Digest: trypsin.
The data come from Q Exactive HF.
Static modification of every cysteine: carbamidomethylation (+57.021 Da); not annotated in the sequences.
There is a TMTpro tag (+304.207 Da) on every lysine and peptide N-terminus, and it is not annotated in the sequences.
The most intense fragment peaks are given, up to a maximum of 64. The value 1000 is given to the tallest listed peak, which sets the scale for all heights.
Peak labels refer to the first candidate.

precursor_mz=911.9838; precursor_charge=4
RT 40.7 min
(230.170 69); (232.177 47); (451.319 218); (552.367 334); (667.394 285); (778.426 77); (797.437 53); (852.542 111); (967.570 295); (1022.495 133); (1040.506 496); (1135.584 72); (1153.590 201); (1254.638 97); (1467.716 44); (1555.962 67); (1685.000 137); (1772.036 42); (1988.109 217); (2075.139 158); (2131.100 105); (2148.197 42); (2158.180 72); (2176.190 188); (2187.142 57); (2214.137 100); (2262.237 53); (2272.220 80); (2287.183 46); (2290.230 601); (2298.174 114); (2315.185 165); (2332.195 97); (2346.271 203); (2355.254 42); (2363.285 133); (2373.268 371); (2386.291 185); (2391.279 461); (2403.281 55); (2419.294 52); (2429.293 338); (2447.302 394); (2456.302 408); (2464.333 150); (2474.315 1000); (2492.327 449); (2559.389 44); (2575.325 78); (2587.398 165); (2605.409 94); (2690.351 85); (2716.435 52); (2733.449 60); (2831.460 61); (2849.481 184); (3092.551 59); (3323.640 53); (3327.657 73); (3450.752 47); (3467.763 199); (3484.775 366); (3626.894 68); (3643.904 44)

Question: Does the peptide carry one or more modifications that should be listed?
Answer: Yes, modified as follows: deamidation on N2.

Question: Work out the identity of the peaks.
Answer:
451.319: y1
552.367: y2
667.394: y3
1040.506: y6
1153.590: y7
1254.638: y8
852.542: b2
967.570: b3
1555.962: b6
1685.000: b7
1772.036: b8
1988.109: b10
2075.139: b11
2176.190: b12
2290.230: b13
2391.279: b14
2492.327: b15
2605.409: b16
2849.481: b18
778.426: y4-H2O
1022.495: y6-H2O
1135.584: y7-H2O
2158.180: b12-H2O
2272.220: b13-H2O
2373.268: b14-H2O
2474.315: b15-H2O
2587.398: b16-H2O
2716.435: b17-H2O
2831.460: b18-H2O
2148.197: a12
2262.237: a13
2363.285: a14
2464.333: a15

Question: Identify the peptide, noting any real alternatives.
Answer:
* KN[Deamidated]DGVKESSESTNTTIEDEDTK (confidence 99%)

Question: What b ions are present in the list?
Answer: b2, b3, b6, b7, b8, b10, b11, b12, b13, b14, b15, b16 and b18.

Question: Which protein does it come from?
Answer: Calcium/calmodulin-dependent protein kinase type II subunit alpha (Camk2a, P11275), residues 323 to 344.

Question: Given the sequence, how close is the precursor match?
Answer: The theoretical m/z is 911.9837, which gives an error of +0.1 ppm.